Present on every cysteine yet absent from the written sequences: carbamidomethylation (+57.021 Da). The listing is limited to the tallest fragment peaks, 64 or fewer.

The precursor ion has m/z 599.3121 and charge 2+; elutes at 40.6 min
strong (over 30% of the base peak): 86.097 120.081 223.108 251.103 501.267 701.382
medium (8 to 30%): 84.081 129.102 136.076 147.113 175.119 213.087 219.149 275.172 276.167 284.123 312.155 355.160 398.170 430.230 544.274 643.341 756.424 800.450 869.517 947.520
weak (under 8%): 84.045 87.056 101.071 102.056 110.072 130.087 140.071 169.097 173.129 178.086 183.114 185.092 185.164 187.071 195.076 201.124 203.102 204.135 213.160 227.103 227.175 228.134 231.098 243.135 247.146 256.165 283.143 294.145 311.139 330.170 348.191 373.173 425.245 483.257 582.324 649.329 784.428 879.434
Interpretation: SYFVTVPEGAK (99%)
Modifications: none; Calculated mass: 1196.6077 Da; Precursor mass error: +1.6 ppm; Explained intensity: 67%; Backbone bonds with an ion: 6 of 10; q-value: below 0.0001; Species: Streptomyces peucetius; Measured neutral mass: 1196.610 Da; Order taken from the database: S1-Y2, T5-V6, P7-E8, G9-A10
Fragment matches: {"147.113": "y(1)", "275.172": "y(3)", "501.267": "y(5)", "701.382": "y(7)", "800.450": "y(8)", "947.520": "y(9)", "251.103": "b(2)", "398.170": "b(3)", "129.102": "y(1)-18", "130.087": "y(1)-17", "201.124": "y(2)-17", "483.257": "y(5)-18", "582.324": "y(6)-18", "223.108": "a(2)", "187.071": "int(EG)", "219.149": "int(FV-28)", "227.103": "int(PE)", "247.146": "int(FV)", "283.143": "int(YF-28)", "284.123": "int(PEG)", "311.139": "int(YF)", "348.191": "int(FVT)", "355.160": "int(PEGA)", "84.045": "Imm-E-18", "84.081": "Imm-K-17", "102.056": "Imm-E", "120.081": "Imm-F", "136.076": "Imm-Y"}
Further peaks fit a co-eluting peptide: ETVLLVNPADK [z=2] - b(2) 231.098, y(4) 430.230, y(5) 544.274, y(6) 643.341, y(7) 756.424

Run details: Sample species: Streptomyces peucetius subsp. caesius. The industrial Streptomyces peucetius strain G001 was engineered with aclarubicin and rhodomycin pathway genes and a dnrS deletion to produce N,N-dimethylated anthracyclines. Label-free quantitative proteomics of the engineered strain MAG304, grown in E1 medium and harvested after 2, 3 or 4 days, was used to check whether the P450 DoxA is abundant enough. Proteolysis was carried out with trypsin. For these measurements the instrument was Q Exactive HF and fragmentation was done by HCD.